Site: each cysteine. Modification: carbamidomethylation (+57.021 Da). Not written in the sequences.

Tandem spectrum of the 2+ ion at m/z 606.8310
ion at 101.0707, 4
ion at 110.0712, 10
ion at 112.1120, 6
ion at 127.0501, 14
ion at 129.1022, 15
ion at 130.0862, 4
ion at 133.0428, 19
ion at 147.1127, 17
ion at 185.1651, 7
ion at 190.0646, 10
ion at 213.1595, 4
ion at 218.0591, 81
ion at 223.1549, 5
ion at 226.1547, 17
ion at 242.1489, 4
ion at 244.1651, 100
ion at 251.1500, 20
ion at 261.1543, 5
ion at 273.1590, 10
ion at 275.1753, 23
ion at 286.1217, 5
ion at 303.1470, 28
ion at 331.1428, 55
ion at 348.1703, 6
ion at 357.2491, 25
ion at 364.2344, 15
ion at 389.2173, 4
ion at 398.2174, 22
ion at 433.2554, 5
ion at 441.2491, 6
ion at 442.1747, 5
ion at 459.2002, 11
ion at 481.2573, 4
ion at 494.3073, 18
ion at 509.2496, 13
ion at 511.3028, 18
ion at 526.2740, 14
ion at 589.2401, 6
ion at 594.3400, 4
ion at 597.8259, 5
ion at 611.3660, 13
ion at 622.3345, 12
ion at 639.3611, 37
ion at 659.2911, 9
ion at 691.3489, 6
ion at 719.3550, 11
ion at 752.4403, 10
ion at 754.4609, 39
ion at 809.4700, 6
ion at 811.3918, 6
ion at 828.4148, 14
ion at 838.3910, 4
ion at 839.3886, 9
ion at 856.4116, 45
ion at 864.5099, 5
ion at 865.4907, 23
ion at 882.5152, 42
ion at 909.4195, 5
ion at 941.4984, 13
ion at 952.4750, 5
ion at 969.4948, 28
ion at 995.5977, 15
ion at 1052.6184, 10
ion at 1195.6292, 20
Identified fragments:
* 147.1127 = y1+
* 244.1651 = y2+
* 357.2491 = y3+
* 494.3073 = y4+
* 754.4609 = y6+
* 882.5152 = y7+
* 995.5977 = y8+
* 1052.6184 = y9+
* 218.0591 = b2+
* 331.1428 = b3+
* 459.2002 = b4+
* 719.3550 = b6+
* 856.4116 = b7+
* 969.4948 = b8+
* 129.1022 = y1-H2O+
* 130.0862 = y1-NH3+
* 226.1547 = y2-H2O+
* 865.4907 = y7-NH3+
* 442.1747 = b4-NH3+
* 589.2401 = b5-NH3+
* 839.3886 = b7-NH3+
* 952.4750 = b8-NH3+
* 133.0428 = a1+
* 190.0646 = a2+
* 303.1470 = a3+
* 828.4148 = a7+
* 941.4984 = a8+
* 597.8259 = precursor-H2O++
* 223.1549 = internal LH-CO
* 242.1489 = internal IQ
* 251.1500 = internal LH
* 364.2344 = internal LHL
* 389.2173 = internal IQF
* 398.2174 = internal FLH
* 511.3028 = internal FLHL
* 526.2740 = internal QFLH
* 101.0707 = imm. Q
* 110.0712 = imm. H
Proposed peptides:
* CGIQFLHLPK | 99%
Chemical formula: C56H89N15O13S; Monoisotopic mass: 1211.6485 Da; Precursor mass error: -0.9 ppm; Matched intensity: 76%; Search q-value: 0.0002

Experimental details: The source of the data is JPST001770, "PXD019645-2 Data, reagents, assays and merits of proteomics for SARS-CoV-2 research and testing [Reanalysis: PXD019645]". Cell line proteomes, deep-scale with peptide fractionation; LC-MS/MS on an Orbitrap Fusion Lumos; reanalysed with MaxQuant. Protein digestion was performed with trypsin. The instrument used was Orbitrap Fusion Lumos.